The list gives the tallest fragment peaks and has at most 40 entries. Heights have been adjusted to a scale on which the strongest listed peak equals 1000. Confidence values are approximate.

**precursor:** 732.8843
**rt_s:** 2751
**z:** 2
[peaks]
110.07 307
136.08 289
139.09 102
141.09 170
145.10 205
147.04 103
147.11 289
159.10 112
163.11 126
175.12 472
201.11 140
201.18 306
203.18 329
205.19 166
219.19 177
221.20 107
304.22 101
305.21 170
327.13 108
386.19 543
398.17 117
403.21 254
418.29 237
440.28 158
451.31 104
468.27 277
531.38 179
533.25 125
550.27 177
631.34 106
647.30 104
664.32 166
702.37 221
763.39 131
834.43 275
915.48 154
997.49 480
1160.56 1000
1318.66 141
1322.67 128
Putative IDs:
1. [+304.2054]-YYAVNFPMR, probability 0.99
Chemical formula: C62[13C]7H101N16[15N]O16S
Calculated mass: 1463.7538 Da
Mass error: +0.2 ppm
Explained intensity: 44%
Backbone bonds with an ion: 7 of 8
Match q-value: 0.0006
Precursor neutral mass: 1463.754 Da
Interpreted peaks: 136.08 = immonium Y, 175.12 = y(1), 386.19 = y(3)-NH3, 403.21 = y(3), 440.28 = a(1), 468.27 = b(1), 533.25 = y(4)-NH3, 550.27 = y(4), 631.34 = b(2), 647.30 = y(5)-NH3, 664.32 = y(5), 702.37 = b(3), 763.39 = y(6), 834.43 = y(7), 915.48 = b(5), 997.49 = y(8)

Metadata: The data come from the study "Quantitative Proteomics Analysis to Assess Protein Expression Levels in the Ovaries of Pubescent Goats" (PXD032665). Material from Capra hircus was analysed. The sample: strain: Anhui white goat; material: ovary; itraq mix: prepubertal and pubertal ovaries. Proteins were digested with trypsin. The mass spectrometer was Q Exactive HF.